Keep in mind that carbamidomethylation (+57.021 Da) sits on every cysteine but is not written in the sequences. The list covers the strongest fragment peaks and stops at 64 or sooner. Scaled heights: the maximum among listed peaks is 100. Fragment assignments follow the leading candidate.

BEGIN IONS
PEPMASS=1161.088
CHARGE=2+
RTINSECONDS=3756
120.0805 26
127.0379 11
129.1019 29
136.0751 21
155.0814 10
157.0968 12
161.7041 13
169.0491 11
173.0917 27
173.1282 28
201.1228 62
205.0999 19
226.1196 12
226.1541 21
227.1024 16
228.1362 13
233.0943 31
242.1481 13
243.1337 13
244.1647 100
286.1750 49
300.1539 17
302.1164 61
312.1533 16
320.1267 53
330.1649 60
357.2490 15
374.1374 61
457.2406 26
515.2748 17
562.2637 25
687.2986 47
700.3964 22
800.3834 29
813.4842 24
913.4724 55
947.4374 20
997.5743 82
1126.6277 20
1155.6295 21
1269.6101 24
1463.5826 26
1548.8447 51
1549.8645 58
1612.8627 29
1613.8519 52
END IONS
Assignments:
m/z 120.0805: imm F
m/z 129.1019: y1-H2O
m/z 205.0999: a2
m/z 226.1541: y2-H2O
m/z 233.0943: b2
m/z 244.1647: y2
m/z 302.1164: b3-H2O
m/z 312.1533: int(SIE-H2O)
m/z 320.1267: b3
m/z 330.1649: int(SIE)
m/z 357.2490: y3
m/z 374.1374: int(PEM[+15.9949])
m/z 457.2406: int(ITNQ)
m/z 687.2986: int(PEM[+15.9949]LAE)
m/z 700.3964: y6
m/z 813.4842: y7
m/z 1126.6277: y10
m/z 1612.8627: y14
Possible sequences: {"TMSIEFPEM[+15.9949]LAEIITNQIPK": "probable, 90%"}
Calculated monoisotopic mass: 2320.1695 Da; Share of listed intensity explained: 46%; Species: Homo sapiens; Residues the ladder does not order: T1-M2, I4-F6, P7-L10, A11-I13, T15-Q17, P19-K20

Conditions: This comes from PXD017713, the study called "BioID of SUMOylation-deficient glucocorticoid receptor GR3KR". Sample source (organism): Homo sapiens. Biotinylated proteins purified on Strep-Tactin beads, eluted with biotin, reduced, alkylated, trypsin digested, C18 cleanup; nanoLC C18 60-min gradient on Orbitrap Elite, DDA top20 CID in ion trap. The sample: strain: Flp-In 293 T-REx; material: cells; genotype: BirA*-GR3KR SUMOylation-deficient glucocorticoid receptor (K277,293,703R), tetracycline-inducible; treatment: dexamethasone; time: 6 h; extract: Strep-Tactin biotin pull-down. Digest: trypsin. Acquired on LTQ Orbitrap Elite with HCD.